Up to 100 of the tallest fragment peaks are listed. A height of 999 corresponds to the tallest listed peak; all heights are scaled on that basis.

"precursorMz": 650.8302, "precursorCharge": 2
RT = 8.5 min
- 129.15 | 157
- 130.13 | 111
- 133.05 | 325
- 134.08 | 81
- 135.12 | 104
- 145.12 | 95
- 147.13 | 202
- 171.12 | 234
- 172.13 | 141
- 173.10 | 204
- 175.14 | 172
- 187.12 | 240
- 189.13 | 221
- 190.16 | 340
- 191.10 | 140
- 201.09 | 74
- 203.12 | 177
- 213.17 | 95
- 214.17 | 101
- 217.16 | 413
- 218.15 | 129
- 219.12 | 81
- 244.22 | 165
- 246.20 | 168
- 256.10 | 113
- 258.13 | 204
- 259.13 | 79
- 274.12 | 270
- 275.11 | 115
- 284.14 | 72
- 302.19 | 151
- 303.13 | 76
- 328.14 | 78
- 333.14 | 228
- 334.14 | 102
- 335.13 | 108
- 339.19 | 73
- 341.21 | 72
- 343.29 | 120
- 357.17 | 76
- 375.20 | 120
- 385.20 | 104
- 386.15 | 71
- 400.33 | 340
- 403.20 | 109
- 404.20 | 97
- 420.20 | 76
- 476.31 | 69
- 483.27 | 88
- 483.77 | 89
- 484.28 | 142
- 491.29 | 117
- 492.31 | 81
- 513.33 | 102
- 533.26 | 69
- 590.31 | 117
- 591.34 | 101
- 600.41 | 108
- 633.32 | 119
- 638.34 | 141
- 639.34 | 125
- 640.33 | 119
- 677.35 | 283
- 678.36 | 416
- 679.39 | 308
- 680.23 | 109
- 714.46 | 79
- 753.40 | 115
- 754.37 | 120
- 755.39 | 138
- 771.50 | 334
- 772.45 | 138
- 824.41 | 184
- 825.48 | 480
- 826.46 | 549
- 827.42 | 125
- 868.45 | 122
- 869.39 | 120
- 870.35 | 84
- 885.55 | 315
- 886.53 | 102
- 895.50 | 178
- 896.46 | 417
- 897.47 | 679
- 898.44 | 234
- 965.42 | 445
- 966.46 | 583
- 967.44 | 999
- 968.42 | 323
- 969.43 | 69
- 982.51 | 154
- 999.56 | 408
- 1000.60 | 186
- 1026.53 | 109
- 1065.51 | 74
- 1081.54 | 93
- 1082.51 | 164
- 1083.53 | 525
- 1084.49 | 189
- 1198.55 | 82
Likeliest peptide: SDVNNGNSLGPVK
Assignment confidence: 99%
PTMs: none; Formula: C53H89N17O21; Theoretical neutral mass: 1299.6419 Da; Precursor error: +3.0 ppm; Intensity explained: 20%; Order not fixed by the main ion series: S1-D2, S8-L9
Annotation: y1-H2O (129.15); y1 (147.13); a2 (175.14); b2 (203.12); y2 (246.20); a3 (274.12); b3-H2O (284.14); b3 (302.19); y3 (343.29); y4 (400.33); y5 or b5-NH3 (513.33); y6 (600.41); y7 (714.46); y8 (771.50); y8 M+1 (772.45); y9 (885.55); y9 M+1 (886.53); y10-NH3 (982.51); y10 (999.56); y10 M+1 (1000.60)

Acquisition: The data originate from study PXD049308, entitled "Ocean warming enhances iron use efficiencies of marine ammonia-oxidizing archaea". The sample was sourced from Nitrosopumilus maritimus SCM1. Recorded for this sample: strain: SCM1; material: whole cells; medium: trace metal clean medium with 1 mM ammonia. Digestion of the proteins employed trypsin. Source instrument: Orbitrap Fusion. MS2 resolution: low (0.5 m/z tolerance).